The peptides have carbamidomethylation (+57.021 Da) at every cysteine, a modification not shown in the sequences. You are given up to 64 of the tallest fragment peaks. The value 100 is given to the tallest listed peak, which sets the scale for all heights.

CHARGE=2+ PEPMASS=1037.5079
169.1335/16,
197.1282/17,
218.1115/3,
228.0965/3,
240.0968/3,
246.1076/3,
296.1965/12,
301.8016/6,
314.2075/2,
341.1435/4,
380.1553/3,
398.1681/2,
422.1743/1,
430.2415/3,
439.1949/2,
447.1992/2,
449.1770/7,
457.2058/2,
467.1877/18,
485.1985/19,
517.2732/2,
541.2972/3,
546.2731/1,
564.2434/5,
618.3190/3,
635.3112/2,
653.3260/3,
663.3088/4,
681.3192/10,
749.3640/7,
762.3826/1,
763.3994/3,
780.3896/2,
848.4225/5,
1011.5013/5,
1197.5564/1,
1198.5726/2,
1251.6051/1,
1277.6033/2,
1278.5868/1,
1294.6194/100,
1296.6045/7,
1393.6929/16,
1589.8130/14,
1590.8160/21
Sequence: [Gln->pyro-Glu]-QQTGSPVVPWYVMTSGPTR
Conf.: near certain
Modifications: cyclisation to pyroglutamate on the N-terminus | Elemental formula: C93H140N24O28S | Calculated monoisotopic mass: 2072.9990 Da | Precursor mass error: +1.1 ppm | Cleavages seen: 13 of 18 | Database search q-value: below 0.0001 | Organism: Sordaria macrospora | Precursor neutral mass: 2073.001 Da
Fragment ions: 169.1335: int. PV-CO, 197.1282: int. PV, 228.0965: int. TGS-H2O, 240.0968: b2, 246.1076: int. TGS, 296.1965: int. PVV, 341.1435: b3, 380.1553: b4-H2O, 398.1681: b4, 430.2415: y4, 447.1992: int. PWY, 457.2058: a5, 467.1877: b5-H2O, 485.1985: b5, 517.2732: y5, 546.2731: int. VPWY, 564.2434: b6-H2O, 618.3190: y6, 653.3260: a7, 663.3088: b7-H2O, 681.3192: b7, 749.3640: y7, 762.3826: b8-H2O, 780.3896: b8, 848.4225: y8, 1011.5013: y9, 1197.5564: y10, 1277.6033: y11-NH3, 1294.6194: y11, 1393.6929: y12, 1589.8130: y14, 1590.8160: y14 M+1

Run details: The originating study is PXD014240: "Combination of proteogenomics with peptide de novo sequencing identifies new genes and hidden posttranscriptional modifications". The sample material stems from Sordaria macrospora. Sample details: strain: R19027 (wild type); genotype: wild type; genome: PRJNA391581; material: mycelium; time: 7 days; medium: BMM liquid medium; method: trypsin digestion, pH 8. Enzymatic digestion was performed using trypsin.